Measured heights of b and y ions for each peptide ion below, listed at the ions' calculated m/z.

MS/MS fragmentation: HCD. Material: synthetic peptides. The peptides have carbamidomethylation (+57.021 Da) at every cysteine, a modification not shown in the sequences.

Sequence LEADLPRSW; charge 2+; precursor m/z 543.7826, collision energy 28
205.097 / 0.02 "y1"
243.134 / 0.52 "b2"
292.129 / 0.01 "y2"
314.171 / 0.06 "b3"
329.687 / 0.01 "y5++"
422.719 / 0.01 "y7++"
429.198 / 0.11 "b4"
448.230 / 0.01 "y3"
487.241 / 0.01 "y8++"
542.282 / 0.03 "b5"
545.283 / 0.50 "y4"
658.367 / 0.21 "y5"
773.394 / 0.25 "y6"
795.436 / 0.01 "b7"
844.431 / 1.00 "y7"
882.468 / 0.01 "b8"
973.474 / 0.19 "y8"

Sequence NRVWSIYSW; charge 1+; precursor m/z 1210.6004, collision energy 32
271.151 / 1.00 "b2"
292.129 / 0.36 "y2"
370.220 / 0.25 "b3"
556.299 / 0.26 "b4"
643.331 / 0.33 "b5"
756.415 / 0.32 "b6"
919.478 / 0.51 "b7"
1006.510 / 0.86 "b8"

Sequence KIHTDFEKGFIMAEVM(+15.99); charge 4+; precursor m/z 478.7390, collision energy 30
127.087 / 0.01 "b3+++"
166.053 / 1.00 "y1"
242.186 / 0.04 "b2"
265.122 / 0.16 "y2"
298.164 / 0.02 "b5++"
379.245 / 0.07 "b3"
394.164 / 0.01 "y3"
401.877 / 0.02 "b10+++"
436.219 / 0.02 "b7++"
439.571 / 0.01 "b11+++"
480.293 / 0.01 "b4"
483.252 / 0.02 "b12+++"
506.931 / 0.02 "b13+++"
585.780 / 0.01 "y10++"
595.320 / 0.04 "b5"
658.854 / 0.19 "b11++"
724.374 / 0.19 "b12++"
759.892 / 0.21 "b13++"
824.414 / 0.17 "b14++"
871.431 / 0.05 "b7"
999.526 / 0.02 "b8"
1203.616 / 0.01 "b10"

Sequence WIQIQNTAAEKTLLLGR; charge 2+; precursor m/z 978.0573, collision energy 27
175.119 / 0.07 "y1"
232.140 / 0.24 "y2"
300.171 / 0.28 "b2"
345.224 / 0.19 "y3"
428.229 / 1.00 "b3"
458.309 / 0.12 "y4"
541.313 / 0.21 "b4"
571.393 / 0.10 "y5"
669.372 / 0.11 "b5"
672.440 / 0.18 "y6"
707.904 / 0.08 "y13++"
764.446 / 0.29 "y14++"
783.415 / 0.08 "b6"
800.535 / 0.17 "y7"
828.476 / 0.96 "y15++"
884.462 / 0.04 "b7"
885.018 / 0.17 "y16++"
891.001 / 0.05 "b16++"
929.578 / 0.16 "y8"
1000.615 / 0.26 "y9"
1071.652 / 0.32 "y10"
1172.700 / 0.26 "y11"
1286.743 / 0.53 "y12"
1414.801 / 0.60 "y13"
1497.806 / 0.07 "b13"
1527.885 / 0.32 "y14"
1610.890 / 0.05 "b14"
1655.944 / 0.15 "y15"

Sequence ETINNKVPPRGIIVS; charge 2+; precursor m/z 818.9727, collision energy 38
231.098 / 0.11 "b2"
644.409 / 0.05 "y6"
741.462 / 0.07 "y7"
754.451 / 0.04 "y14++"
799.431 / 0.07 "b7"
838.515 / 1.00 "y8"
937.583 / 0.31 "y9"
1065.678 / 0.08 "y10"
1179.721 / 0.07 "y11"
1293.764 / 0.09 "y12"

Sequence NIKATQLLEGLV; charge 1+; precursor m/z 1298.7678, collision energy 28
228.134 / 0.07 "b2"
427.266 / 0.21 "b4"
528.314 / 0.14 "b5"
656.373 / 0.32 "b6"
769.457 / 0.49 "b7"
771.461 / 0.07 "y7"
882.541 / 0.60 "b8"
1011.583 / 0.61 "b9"
1068.605 / 0.35 "b10"
1071.641 / 0.23 "y10"
1181.689 / 1.00 "b11"

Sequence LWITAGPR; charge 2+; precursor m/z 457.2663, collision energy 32
175.119 / 0.06 "y1"
272.172 / 0.43 "y2"
300.171 / 0.40 "b2"
329.193 / 0.08 "y3"
400.230 / 0.12 "y4"
413.255 / 0.02 "b3"
501.278 / 0.52 "y5"
514.302 / 0.01 "b4"
614.362 / 1.00 "y6"
800.441 / 0.15 "y7"